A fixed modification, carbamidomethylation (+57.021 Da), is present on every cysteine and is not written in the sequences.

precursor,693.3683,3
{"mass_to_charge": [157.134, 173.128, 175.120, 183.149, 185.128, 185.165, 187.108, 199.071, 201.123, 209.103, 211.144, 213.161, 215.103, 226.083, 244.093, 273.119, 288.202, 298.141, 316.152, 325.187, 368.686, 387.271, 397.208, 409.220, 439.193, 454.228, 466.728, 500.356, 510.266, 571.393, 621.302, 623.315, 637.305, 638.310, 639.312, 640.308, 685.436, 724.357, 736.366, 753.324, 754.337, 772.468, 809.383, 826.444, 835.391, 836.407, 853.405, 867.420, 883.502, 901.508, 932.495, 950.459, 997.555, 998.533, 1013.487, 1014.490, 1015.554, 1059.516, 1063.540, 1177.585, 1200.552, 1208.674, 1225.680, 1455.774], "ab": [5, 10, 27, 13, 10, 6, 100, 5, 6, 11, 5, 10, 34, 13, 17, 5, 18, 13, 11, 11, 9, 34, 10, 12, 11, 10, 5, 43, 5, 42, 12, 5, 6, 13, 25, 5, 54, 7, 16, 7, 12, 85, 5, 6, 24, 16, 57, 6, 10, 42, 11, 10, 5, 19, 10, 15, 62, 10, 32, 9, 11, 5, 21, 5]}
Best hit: DVTVAHTEPLNESNALVLR (99%)
Mods: none
Calculated mass: 2077.0804 Da
Precursor mass error: +1.3 ppm
Intensity explained: 83%
Bonds covered: 15 of 18
Protein: Outer membrane receptor for transport of vitamin B12, E colicins, and bacteriophage BF23 (btuB, Q6MHH3)
Protein's organism: Bdellovibrio bacteriovorus
Annotated peaks:
y1 175.120
y2 288.202
y3 387.271
y4 500.356
y5 571.393
y6 685.436
y7 772.468
y8 901.508
y9 1015.554
y11 1225.680
y13 1455.774
y17++ 932.495
b2 215.103
b3 316.152
b6 623.315
b7 724.357
b8 853.405
b9 950.459
b10 1063.540
b11 1177.585
y8-H2O 883.502
y9-NH3 998.533
y11-NH3 1208.674
b3-H2O 298.141
b4-H2O 397.208
b8-H2O 835.391
b9-H2O++ 466.728
a2 187.108
int(AL-CO) 157.134
int(VT-CO) 173.128
int(PL-CO) 183.149
int(AL) 185.128
int(LV-CO) 185.165
int(VT) 201.123
int(AH) 209.103
int(PL) 211.144
int(LV) 213.161
int(NE-H2O) 226.083
int(NE) 244.093
int(SNA) 273.119
int(PLN) 325.187
int(TVAH) 409.220
int(AHTE) 439.193
int(EPLN) 454.228

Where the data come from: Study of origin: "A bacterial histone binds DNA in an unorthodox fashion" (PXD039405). The sample: organism: Bdellovibrio bacteriovorus; material: cells; extract: whole cell extract; method: Q Exactive, HCD, 120 min gradient. Enzymatic digestion was performed using trypsin. Method used for fragmentation: HCD.